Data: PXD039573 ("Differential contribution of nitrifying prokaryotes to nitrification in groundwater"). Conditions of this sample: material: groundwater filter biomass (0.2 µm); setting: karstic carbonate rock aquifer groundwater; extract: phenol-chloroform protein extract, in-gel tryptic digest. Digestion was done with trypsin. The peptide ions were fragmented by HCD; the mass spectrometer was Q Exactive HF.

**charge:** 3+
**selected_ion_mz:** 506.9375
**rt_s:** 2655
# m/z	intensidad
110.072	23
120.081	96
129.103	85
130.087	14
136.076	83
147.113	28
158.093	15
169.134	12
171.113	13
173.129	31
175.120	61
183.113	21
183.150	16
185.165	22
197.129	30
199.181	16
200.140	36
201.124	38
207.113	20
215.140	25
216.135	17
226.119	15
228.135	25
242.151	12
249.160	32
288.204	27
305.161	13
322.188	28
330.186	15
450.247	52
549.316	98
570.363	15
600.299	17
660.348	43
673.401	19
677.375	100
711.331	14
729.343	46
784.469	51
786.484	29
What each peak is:
ion	m/z
imm. F	120.081
y(1)-NH3+	158.093
y(1)+	175.120
internal-QV-CO	200.140
b(2)-NH3+	226.119
internal-QV	228.135
internal-IQ	242.151
y(2)-NH3+	305.161
y(2)+	322.188
y(3)+	450.247
y(4)+	549.316
b(5)+	600.299
y(5)-NH3+	660.348
y(5)+	677.375
b(6)-H2O+	711.331
b(6)+	729.343
ID: NKDLEEIQVQFR
Reliability: very high
Alternative assignments: n/a
PTMs: none; Monoisotopic mass: 1517.7838 Da; Error: +4.5 ppm; Explained intensity: 50%; Precursor neutral mass: 1517.791 Da; Cleavage: one end was not made by the enzyme